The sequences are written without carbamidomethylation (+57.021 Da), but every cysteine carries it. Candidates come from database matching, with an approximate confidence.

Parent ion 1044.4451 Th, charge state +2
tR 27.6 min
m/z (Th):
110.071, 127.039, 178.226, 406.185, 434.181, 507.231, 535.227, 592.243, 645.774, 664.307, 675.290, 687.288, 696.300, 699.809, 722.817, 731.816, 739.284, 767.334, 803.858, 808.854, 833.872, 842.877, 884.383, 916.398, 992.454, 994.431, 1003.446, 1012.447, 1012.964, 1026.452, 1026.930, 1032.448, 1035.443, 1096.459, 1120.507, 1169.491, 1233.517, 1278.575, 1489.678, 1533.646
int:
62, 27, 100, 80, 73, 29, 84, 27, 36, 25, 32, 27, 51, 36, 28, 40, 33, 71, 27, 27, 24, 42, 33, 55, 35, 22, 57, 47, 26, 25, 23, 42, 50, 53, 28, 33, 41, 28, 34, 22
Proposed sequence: (pyro)-QQGHTGM(ox)AGTGAHGTAATGGTYG
Reliability: 99%
Formula: C84H126N28O33S | Calculated mass: 2086.8763 Da | Precursor error: -0.3 ppm | Backbone bonds with an ion: 12 of 22 | Measured neutral mass: 2086.876 Da | Stretches of unproven order: Q1-H4, G9-T10, G11-A12, T18-G23
Peak labels:
- 110.071: imm. H
- 406.185: a4
- 434.181: b4
- 507.231: a5
- 535.227: b5
- 592.243: b6
- 645.774: b14++
- 675.290: b7-CH4SO
- 687.288: b15-H2O++
- 696.300: b15++
- 722.817: b16-H2O++
- 731.816: b16++
- 739.284: b7
- 767.334: b17++
- 808.854: b18-H2O++
- 916.398: b21-H2O++
- 992.454: y11
- 1035.443: parent-H2O++
- 1096.459: b12
- 1120.507: y13
- 1233.517: b13
- 1278.575: y15
- 1489.678: y18-CH4SO
- 1533.646: b17

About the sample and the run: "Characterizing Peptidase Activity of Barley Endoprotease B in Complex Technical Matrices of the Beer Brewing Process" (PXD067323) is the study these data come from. The study covers Hordeum vulgare subsp. vulgare and Komagataella phaffii. Barley, malt, wort and beer extracts buffer-exchanged (10 kDa), incubated with r-HvEPB or water (42 °C, 24 h), heat-inactivated; <10 kDa peptidome permeate collected, dried; LC-MS/MS on Orbitrap Fusion Lumos. No protease step here; the peptides were measured undigested. Recorded with HCD fragmentation (instrument: Orbitrap Fusion Lumos).